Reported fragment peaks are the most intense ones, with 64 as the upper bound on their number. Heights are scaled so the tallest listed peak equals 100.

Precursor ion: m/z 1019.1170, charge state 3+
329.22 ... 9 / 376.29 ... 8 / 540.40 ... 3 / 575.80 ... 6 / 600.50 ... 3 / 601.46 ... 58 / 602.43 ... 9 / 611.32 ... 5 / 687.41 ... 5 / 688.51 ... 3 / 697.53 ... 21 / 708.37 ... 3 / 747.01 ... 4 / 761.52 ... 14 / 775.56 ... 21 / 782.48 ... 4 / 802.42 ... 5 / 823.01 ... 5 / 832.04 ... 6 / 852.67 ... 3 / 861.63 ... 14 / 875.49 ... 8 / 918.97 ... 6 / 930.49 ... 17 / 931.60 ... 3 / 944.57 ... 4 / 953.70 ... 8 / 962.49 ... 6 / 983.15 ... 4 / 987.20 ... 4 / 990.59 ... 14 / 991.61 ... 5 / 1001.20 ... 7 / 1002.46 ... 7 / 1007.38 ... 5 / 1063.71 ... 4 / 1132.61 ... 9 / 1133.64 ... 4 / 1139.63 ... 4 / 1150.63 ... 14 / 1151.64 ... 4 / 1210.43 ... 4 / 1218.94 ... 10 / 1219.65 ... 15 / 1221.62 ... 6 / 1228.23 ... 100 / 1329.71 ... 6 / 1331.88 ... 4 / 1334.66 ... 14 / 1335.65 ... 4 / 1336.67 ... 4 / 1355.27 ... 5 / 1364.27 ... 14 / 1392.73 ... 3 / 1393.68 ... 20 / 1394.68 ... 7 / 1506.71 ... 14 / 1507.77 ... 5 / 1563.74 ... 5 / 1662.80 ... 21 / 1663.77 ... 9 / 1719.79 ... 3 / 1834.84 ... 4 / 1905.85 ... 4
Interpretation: (+229.16)-VPNFDQSDSDGDGVGDAC(+57.02)DNC(+57.02)PQK(+229.16)
ID confidence: 99%
Formula: C118[13C]8H193N33[15N]2O49S2; Monoisotopic mass: 3054.3337 Da; Precursor error: -1.5 ppm; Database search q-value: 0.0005; Neutral mass: 3054.329 Da
Ions assigned:
329.22	b1
376.29	y1
540.40	b3
575.80	y7(2+)
601.46	y3
602.43	y3+i
611.32	y8(2+)
687.41	b4
697.53	y10(2+)
747.01	y11(2+)
761.52	y4
775.56	y12(2+)
782.48	b13(2+)
802.42	b5
823.01	b14-18(2+)
832.04	b14(2+)
861.63	y14(2+)
875.49	y5
918.97	y15(2+)
930.49	b6
931.60	b6+i
944.57	b17-18(2+)
953.70	b17(2+) or y16-18(2+)
962.49	y16(2+)
990.59	y6
991.61	y6+i
1063.71	y18(2+)
1132.61	b8
1150.63	y7
1151.64	y7+i
1218.94	b21-18(2+)
1219.65	b9
1221.62	y8
1228.23	b21(2+)
1334.66	b10
1335.65	b10+i
1336.67	y9
1355.27	y23-18(2+)
1364.27	y23(2+)
1393.68	y10
1394.68	y10+i
1506.71	b12
1507.77	b12+i
1563.74	b13
1662.80	b14
1663.77	b14+i
1719.79	b15
1834.84	b16
1905.85	b17

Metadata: In terms of species, the sample is from Mus musculus. Enzyme: trypsin. Instrument = Orbitrap Fusion Lumos; fragmentation = CID. Expect fragment mass errors of up to 0.5 m/z.